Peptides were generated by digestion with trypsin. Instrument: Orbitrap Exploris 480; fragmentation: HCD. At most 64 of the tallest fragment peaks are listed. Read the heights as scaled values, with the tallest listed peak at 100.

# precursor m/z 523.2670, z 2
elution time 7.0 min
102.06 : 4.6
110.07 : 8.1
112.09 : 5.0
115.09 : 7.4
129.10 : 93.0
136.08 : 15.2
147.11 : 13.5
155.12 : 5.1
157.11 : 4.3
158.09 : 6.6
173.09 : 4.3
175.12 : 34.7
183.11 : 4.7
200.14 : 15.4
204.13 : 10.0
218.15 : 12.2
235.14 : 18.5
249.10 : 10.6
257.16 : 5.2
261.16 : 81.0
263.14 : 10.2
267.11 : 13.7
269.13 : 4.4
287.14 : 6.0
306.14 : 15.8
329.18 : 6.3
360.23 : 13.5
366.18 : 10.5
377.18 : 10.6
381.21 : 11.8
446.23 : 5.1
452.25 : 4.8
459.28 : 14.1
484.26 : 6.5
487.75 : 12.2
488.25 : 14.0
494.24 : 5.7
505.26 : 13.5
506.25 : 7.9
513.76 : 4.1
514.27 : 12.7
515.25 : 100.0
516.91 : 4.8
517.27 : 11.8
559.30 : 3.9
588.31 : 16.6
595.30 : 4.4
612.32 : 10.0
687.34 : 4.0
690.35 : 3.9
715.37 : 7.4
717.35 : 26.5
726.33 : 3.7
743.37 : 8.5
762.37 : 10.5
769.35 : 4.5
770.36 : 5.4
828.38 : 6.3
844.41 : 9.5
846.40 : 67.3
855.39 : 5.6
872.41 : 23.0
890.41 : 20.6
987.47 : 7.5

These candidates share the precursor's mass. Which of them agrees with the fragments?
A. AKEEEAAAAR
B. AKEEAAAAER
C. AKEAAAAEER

B.

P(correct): 0.99
Interpreted peaks: [(175.12, "y1"), (446.23, "y4"), (517.27, "y5"), (588.31, "y6"), (717.35, "y7"), (846.40, "y8"), (487.75, "y9^2+"), (200.14, "b2"), (329.18, "b3"), (157.11, "y1-18"), (158.09, "y1-17"), (287.14, "y2-17"), (828.38, "y8-18"), (183.11, "b2-17"), (514.27, "precursor-18^2+"), (102.06, "imm E"), (112.09, "imm R-17"), (488.25, "y9^2+ M+1")]